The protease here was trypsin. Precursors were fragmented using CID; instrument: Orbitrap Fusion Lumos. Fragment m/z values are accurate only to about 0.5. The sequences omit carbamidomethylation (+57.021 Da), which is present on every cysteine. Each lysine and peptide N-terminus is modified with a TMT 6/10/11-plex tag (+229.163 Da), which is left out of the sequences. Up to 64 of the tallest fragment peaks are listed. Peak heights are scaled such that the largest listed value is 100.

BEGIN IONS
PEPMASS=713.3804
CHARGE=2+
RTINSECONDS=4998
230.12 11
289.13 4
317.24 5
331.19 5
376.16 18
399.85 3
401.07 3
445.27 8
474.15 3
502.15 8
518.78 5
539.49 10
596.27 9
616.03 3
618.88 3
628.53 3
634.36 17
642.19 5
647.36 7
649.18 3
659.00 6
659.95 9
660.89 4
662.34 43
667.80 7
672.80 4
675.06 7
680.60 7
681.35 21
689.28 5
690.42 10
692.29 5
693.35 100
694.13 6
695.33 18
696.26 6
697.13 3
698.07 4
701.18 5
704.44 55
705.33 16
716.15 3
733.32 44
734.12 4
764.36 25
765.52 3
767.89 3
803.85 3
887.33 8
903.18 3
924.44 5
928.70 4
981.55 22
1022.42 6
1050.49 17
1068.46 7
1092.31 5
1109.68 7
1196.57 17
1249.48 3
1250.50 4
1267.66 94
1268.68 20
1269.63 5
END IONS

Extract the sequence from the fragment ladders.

Precursor record: m/z 713.3804 | charge 2+ | neutral mass 1424.746 Da.

y ions in order from the C-terminus, measured from water plus a proton (19.018):
y1 376.16: +357.14 = K(+229.16)
y2 539.49: +163.33 = Y
y3 596.27: +56.78 = G
y4 693.35: +97.08 = P
y5 764.36: +71.01 = A
y6 924.44: +160.08 = C(+57.02)
y7 981.55: +57.11 = G
y8 1109.68: +128.13 = Q
Subtracting the last y ion from MH+: 316.07 = S with the terminal +229.16

The b ladder begins at 1.007 (a proton) and is read from the N-terminus:
b1 317.24: +316.23 = S with the terminal +229.16
b2 445.27: +128.03 = Q
b3 502.15: +56.88 = G
b4 662.34: +160.19 = C(+57.02)
b5 733.32: +70.98 = A
b7 887.33: +154.01 = a gap that may be G + P (this step gives no order)
b8 1050.49: +163.16 = Y
The whole peptide (MH+ - H2O) lies 357.25 above the last b ion, matching K(+229.16)

Match: SQGCAPGYK, calculated mass 1424.749 Da.

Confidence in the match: 99%
Peak labels:
ion	m/z
a1	289.13
b1	317.24
y1	376.16
b2	445.27
a3	474.15
b3	502.15
y2	539.49
y3	596.27
a4	634.36
b4	662.34
y4	693.35
precursor-H2O^2	704.44
b5-NH3	716.15
b5	733.32
b5+i	734.12
y5	764.36
y5+i	765.52
b7	887.33
y6	924.44
y7	981.55
a8	1022.42
b8	1050.49
y8	1109.68